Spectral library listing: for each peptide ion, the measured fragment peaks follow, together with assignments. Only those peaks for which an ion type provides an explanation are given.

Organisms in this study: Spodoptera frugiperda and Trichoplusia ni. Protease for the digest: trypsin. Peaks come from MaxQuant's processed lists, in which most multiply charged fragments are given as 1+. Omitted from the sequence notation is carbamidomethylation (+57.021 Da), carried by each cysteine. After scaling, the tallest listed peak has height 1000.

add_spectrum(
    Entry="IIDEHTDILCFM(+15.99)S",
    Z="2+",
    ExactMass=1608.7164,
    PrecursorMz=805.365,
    ms2=[(110.072,861,"imm H"),(120.081,1000,"imm F"),(133.043,186,"imm C(cam)"),(189.087,127,"y2-CH4SO"),(199.180,150,"a2"),(227.175,59,"b2"),(235.078,151,"y2-H2O"),(253.086,325,"y2"),(336.155,51,"y3-CH4SO"),(382.139,60,"y3-H2O"),(400.154,67,"y3"),(455.141,62,"internal CFM(+15.99)"),(483.186,49,"internal DEHT"),(580.311,74,"a5"),(608.306,95,"b5"),(709.357,48,"b6"),(824.379,435,"b7"),(937.462,354,"b8"),(1050.551,193,"b9"),(1210.591,70,"b10")]
)
Est. probability: 0.99

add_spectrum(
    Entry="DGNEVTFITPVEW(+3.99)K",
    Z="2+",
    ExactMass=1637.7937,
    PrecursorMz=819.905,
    ms2=[(120.081,521,"imm F"),(129.102,423,"y1-H2O"),(130.087,146,"y1-NH3"),(145.061,44,"a2"),(147.113,311,"y1"),(173.056,135,"b2"),(269.088,119,"b3-H2O"),(287.099,350,"b3"),(319.177,86,"y2-H2O"),(326.171,221,"internal PVE"),(337.187,332,"y2"),(362.208,74,"internal TFI"),(388.146,137,"a4"),(398.132,66,"b4-H2O"),(399.114,144,"b4-NH3"),(416.141,407,"b4"),(448.220,305,"y3-H2O"),(463.258,51,"internal TFIT"),(466.231,207,"y3"),(498.180,64,"b5-NH3"),(516.246,231,"internal PVEW(+3.99)"),(565.302,46,"y4"),(644.343,78,"y5-H2O"),(662.352,1000,"y5"),(763.400,463,"y6"),(876.484,157,"y7"),(1023.560,169,"y8"),(1124.599,360,"y9"),(1223.676,83,"y10")]
)
Est. probability: 0.90

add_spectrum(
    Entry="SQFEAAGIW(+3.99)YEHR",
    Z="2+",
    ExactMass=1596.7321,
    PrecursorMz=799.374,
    ms2=[(110.072,182,"imm H"),(120.081,241,"imm F"),(129.066,24,"internal AG"),(136.075,40,"imm Y"),(143.118,24,"internal GI-CO"),(158.092,32,"y1-NH3"),(171.113,25,"internal GI"),(173.092,13,"internal EA-CO"),(175.119,325,"y1"),(183.077,15,"internal EA-H2O"),(188.103,39,"a2"),(198.087,52,"b2-H2O"),(199.072,106,"b2-NH3"),(200.103,34,"internal AAG"),(201.087,30,"internal EA"),(216.098,1000,"b2"),(249.123,98,"internal FE-CO"),(259.108,45,"internal FE-H2O"),(277.118,243,"internal FE"),(295.152,46,"y2-NH3"),(312.178,343,"y2"),(330.144,21,"internal FEA-H2O"),(345.156,28,"b3-H2O"),(346.138,39,"b3-NH3"),(348.155,179,"internal FEA"),(363.167,195,"b3"),(405.178,28,"internal QFE"),(419.194,15,"internal FEAA"),(441.224,72,"y3"),(464.215,15,"a4"),(474.199,27,"b4-H2O"),(475.186,25,"b4-NH3"),(482.734,19,"y7++"),(492.211,48,"b4"),(535.256,18,"a5"),(545.233,24,"b5-H2O"),(546.225,16,"b5-NH3"),(563.247,21,"b5"),(587.259,23,"y4-NH3"),(604.285,151,"y4"),(776.347,27,"y5-H2O"),(777.336,17,"y5-NH3"),(794.358,233,"y5"),(907.442,107,"y6"),(947.445,60,"y7-NH3"),(964.463,645,"y7"),(1018.472,19,"y8-NH3"),(1035.501,573,"y8"),(1089.516,36,"y9-NH3"),(1106.539,610,"y9"),(1217.569,54,"y10-H2O"),(1235.581,361,"y10"),(1382.650,407,"y11")]
)
Est. probability: 0.90

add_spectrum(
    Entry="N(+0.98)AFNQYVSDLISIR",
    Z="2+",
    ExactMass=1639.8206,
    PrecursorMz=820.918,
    ms2=[(112.087,15,"imm R-NH3"),(120.081,1000,"imm F"),(136.076,200,"imm Y"),(158.093,35,"y1-NH3"),(159.077,120,"a2"),(169.098,22,"internal VS-H2O"),(173.129,61,"internal IS-CO"),(175.119,390,"y1"),(187.072,139,"b2"),(187.108,16,"internal VS"),(191.118,49,"internal AF-CO"),(199.180,40,"internal LI-CO"),(201.123,77,"internal IS"),(219.112,38,"internal AF"),(227.175,57,"internal LI"),(229.118,18,"internal DL"),(243.109,168,"internal NQ"),(262.118,181,"internal FN"),(288.203,81,"y2"),(302.134,41,"internal VSD"),(306.145,36,"a3"),(334.140,75,"b3"),(358.209,36,"y3-NH3"),(375.235,290,"y3"),(390.179,62,"internal FNQ"),(406.175,55,"internal NQY"),(431.157,118,"b4-NH3"),(448.182,73,"b4"),(471.293,18,"y4-NH3"),(488.321,101,"y4"),(559.214,104,"b5-NH3"),(576.237,21,"b5"),(601.404,470,"y5"),(716.431,122,"y6"),(722.281,49,"b6-NH3"),(739.303,15,"b6"),(803.462,663,"y7"),(902.531,765,"y8"),(1065.594,782,"y9"),(1176.634,162,"y10-NH3"),(1193.655,211,"y10"),(1307.697,190,"y11")]
)
Est. probability: 0.95